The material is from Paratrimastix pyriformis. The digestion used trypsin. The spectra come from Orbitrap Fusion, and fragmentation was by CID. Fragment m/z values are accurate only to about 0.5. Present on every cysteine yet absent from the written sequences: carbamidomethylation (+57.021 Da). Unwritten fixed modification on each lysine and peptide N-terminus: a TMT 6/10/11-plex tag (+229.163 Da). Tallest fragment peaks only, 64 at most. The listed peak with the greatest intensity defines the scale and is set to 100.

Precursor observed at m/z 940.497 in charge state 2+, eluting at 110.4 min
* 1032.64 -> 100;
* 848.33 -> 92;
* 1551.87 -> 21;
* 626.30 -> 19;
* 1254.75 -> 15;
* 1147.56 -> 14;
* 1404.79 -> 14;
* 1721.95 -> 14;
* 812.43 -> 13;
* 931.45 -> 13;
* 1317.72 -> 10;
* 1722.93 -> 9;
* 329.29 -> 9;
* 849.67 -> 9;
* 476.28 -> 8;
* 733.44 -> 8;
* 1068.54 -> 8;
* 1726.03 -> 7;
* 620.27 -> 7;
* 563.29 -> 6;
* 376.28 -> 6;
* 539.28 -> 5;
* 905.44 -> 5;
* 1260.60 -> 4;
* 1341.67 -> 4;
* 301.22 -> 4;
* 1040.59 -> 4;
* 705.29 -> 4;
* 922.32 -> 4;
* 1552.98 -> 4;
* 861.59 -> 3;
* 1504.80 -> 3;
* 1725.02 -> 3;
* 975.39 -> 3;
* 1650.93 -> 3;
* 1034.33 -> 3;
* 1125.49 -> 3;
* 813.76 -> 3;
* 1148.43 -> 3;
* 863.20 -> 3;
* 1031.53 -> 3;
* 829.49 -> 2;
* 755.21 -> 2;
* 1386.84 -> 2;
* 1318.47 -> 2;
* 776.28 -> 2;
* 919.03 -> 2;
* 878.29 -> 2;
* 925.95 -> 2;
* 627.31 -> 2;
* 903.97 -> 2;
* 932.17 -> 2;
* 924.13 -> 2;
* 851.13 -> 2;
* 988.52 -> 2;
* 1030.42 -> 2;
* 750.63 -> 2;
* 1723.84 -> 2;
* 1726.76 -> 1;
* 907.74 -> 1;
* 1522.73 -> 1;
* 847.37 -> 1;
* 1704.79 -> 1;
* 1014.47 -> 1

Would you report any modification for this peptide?
No, none.

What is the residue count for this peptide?
Residue count: 13.

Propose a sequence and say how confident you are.
VFSGLDGYGESYK
Confidence: 0.99

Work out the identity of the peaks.
y1 (376.28), y2 (539.28), y3 (626.30), y5 (812.43), y6 (975.39), y7 (1032.64), y8 (1147.56), y9 (1260.60), y10 (1317.72), y11 (1404.79), y12 (1551.87), b1 (329.29), b2 (476.28), b3 (563.29), b4 (620.27), b5 (733.44), b6 (848.33), b7 (905.44), b8 (1068.54), b9 (1125.49), b10 (1254.75), b11 (1341.67), b12 (1504.80), y7-H2O (1014.47), a1 (301.22), a8 (1040.59), precursor-H2O²⁺ (931.45), y3 isotope (627.31), y8 isotope (1148.43), y12 isotope (1552.98)

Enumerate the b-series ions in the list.
b1, b2, b3, b4, b5, b6, b7, b8, b9, b10, b11 and b12.

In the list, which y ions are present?
y1, y2, y3, y5, y6, y7, y8, y9, y10, y11 and y12.

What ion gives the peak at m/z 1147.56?
Peak at m/z 1147.56, assigned y8: the last 8 residues (DGYGESYK), charge 1+.